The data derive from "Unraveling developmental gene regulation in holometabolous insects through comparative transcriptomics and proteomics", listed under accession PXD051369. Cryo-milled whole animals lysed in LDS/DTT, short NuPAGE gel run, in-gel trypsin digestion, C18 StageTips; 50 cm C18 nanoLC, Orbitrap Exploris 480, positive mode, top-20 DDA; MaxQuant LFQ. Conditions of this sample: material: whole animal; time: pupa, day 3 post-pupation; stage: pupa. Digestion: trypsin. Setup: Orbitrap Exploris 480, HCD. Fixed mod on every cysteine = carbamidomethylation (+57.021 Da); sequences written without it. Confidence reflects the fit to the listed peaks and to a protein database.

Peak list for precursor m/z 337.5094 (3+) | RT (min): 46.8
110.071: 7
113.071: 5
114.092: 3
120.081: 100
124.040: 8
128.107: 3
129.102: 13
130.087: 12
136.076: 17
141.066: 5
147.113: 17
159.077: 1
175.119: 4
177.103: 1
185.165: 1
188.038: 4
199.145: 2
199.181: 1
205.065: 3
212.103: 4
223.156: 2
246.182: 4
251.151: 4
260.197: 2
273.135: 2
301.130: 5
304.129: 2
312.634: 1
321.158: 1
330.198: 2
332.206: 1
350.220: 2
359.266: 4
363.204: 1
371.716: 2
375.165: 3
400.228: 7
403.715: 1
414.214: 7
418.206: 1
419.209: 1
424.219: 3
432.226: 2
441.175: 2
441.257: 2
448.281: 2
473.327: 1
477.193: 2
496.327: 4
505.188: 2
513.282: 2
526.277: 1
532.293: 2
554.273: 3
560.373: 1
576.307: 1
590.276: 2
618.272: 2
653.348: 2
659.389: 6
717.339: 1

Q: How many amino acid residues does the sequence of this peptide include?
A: Peptide length = 8 residues.

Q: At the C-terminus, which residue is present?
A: K = lysine.

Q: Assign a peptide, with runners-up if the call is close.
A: FGM(+15.99)YHLVK
ID confidence: almost certain, 99%

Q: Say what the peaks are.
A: 120.081 = imm. F, 147.113 = y1, 136.076 = imm. Y, 129.102 = y1-H2O, 130.087 = y1-NH3, 110.071 = imm. H, 400.228 = y7-CH4SO^2, 414.214 = YHL internal, 659.389 = y5, 301.130 = YH internal, 496.327 = y4, 251.151 = HL internal, 359.266 = y3, 246.182 = y2, 205.065 = GM(+15.99) internal, 371.716 = y6-CH4SO^2, 505.188 = GM(+15.99)YH internal, 330.198 = y5^2, 432.226 = y7^2, 513.282 = YHLV internal, 223.156 = HL-CO internal, 350.220 = HLV internal, 273.135 = YH-CO internal, 177.103 = a2, 403.715 = y6^2

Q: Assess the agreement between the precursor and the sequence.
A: +0.8 ppm, based on a calculated m/z of 337.5091.

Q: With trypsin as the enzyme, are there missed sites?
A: None.